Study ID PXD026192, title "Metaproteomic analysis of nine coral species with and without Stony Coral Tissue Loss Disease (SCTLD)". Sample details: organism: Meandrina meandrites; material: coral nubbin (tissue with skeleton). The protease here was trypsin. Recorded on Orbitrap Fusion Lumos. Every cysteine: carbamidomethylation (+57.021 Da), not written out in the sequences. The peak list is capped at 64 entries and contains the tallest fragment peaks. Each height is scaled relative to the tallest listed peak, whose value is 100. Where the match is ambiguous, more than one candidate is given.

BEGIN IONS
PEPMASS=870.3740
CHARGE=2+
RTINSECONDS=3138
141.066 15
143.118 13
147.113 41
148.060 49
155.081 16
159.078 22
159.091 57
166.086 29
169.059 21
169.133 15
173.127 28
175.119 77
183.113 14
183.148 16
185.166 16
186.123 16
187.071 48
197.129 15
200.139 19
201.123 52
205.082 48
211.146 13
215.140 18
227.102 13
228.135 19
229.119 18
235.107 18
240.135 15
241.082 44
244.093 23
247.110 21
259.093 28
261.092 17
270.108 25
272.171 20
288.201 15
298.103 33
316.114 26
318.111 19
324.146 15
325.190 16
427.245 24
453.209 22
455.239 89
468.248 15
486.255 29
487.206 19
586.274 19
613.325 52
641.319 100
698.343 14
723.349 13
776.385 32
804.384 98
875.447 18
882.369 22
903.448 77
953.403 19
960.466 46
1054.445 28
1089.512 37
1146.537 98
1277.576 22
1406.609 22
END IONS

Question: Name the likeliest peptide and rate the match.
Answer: AFVHWYVGEGMEEGE
Probability: 0.99

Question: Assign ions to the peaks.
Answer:
148.060,y1
159.091,immonium W
187.071,y2-H2O
205.082,y2
241.082,internal EE-H2O
244.093,internal GEG
259.093,internal EE
261.092,internal ME
316.114,y3-H2O
318.111,internal EGM
324.146,internal HW
427.245,a4
455.239,b4
487.206,internal HWY
586.274,internal VHWY
613.325,a5
641.319,b5
776.385,a6
804.384,b6
903.448,b7
960.466,b8
1089.512,b9
1146.537,b10
1277.576,b11
1406.609,b12